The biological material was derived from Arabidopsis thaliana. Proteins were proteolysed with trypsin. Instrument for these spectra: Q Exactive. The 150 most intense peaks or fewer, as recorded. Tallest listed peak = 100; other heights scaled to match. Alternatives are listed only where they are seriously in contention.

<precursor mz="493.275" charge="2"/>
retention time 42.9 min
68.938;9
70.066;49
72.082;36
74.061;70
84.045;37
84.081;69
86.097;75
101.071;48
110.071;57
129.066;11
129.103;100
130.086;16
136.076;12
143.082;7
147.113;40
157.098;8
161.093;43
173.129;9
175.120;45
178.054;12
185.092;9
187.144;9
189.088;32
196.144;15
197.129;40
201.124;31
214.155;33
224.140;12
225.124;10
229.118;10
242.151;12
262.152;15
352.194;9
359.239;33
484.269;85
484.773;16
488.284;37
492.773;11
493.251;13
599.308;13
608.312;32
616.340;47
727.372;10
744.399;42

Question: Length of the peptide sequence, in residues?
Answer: 8 residues long.

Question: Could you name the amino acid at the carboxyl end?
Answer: R (arginine).

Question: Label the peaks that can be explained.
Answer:
ion	m/z
y1	175.120
y3	359.239
y4	488.284
y5	616.340
y6	744.399
b2	242.151
y5-17	599.308
y6-17	727.372
b2-18	224.140
b2-17	225.124
b3-18	352.194
a1	101.071
a2	214.155
precursor-18^2+	484.269
imm. E-18	84.045
imm. L/I	86.097
precursor-18^2+ M+1	484.773

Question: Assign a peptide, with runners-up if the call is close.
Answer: QLQQEALR (confidence 0.99)

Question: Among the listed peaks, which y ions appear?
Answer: y1, y3, y4, y5 and y6.